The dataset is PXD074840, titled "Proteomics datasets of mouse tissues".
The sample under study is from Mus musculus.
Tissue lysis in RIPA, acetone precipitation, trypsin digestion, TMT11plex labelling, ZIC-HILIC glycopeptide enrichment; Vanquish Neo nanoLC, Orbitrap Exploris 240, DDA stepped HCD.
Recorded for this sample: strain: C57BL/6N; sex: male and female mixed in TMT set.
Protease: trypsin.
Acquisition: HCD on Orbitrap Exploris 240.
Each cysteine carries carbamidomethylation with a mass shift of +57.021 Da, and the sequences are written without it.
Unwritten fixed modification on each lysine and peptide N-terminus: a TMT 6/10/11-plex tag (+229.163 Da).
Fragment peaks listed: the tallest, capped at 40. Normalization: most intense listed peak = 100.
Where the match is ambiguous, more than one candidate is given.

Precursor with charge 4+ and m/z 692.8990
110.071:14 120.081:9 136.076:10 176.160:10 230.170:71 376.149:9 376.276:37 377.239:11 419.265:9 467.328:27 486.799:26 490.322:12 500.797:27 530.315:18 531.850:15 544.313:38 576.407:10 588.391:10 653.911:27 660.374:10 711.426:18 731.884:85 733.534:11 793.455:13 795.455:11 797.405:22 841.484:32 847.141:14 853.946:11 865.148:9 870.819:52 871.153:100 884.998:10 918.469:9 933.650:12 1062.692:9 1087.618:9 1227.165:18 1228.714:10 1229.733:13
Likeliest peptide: YKSYSPYDMLESIKK (prob. 99%)
Chemical formula: C117[13C]16H210N22[15N]4O34S | Monoisotopic mass: 2767.5642 Da | Error: +1.0 ppm | Explained intensity: 59% | Bond coverage: 10 of 14 | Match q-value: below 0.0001 | From protein: Annexin A2 (Anxa2, P07356)
Peak annotations:
376.276 → y1
733.534 → y2
933.650 → y4
467.328 → y4^2
1062.692 → y5
531.850 → y5^2
588.391 → y6^2
653.911 → y7^2
711.426 → y8^2
841.484 → y10^2
884.998 → y11^2
419.265 → b3^2
500.797 → b4^2
1087.618 → b5
544.313 → b5^2
731.884 → b8^2
797.405 → b9^2
853.946 → b10^2
918.469 → b11^2
376.149 → internal-PYD
136.076 → immonium Y
230.170 → whole tag